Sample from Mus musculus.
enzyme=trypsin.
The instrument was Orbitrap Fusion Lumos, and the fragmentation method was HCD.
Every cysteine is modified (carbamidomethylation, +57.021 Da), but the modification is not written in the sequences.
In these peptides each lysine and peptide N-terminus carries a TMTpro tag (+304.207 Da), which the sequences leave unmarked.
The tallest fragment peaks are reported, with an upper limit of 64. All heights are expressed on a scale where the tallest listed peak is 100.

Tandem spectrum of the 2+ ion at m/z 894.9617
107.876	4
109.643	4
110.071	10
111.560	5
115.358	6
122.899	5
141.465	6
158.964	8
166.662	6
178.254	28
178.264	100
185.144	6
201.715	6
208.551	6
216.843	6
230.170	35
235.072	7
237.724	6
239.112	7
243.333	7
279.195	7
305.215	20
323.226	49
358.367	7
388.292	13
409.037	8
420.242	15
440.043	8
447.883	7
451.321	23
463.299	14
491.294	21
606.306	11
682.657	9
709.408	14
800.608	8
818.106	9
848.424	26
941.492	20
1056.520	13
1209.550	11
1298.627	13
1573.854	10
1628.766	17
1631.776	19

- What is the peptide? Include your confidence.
  * WNQDTMEQ[+0.9840]K, very strong

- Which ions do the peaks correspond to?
  848.424,b4
451.321,y1
491.294,b1
305.215,cleaved tag
941.492,y5
709.408,y3
463.299,a1
1298.627,y8
1056.520,y6
1209.550,b7

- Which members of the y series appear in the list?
  y1, y3, y5, y6 and y8.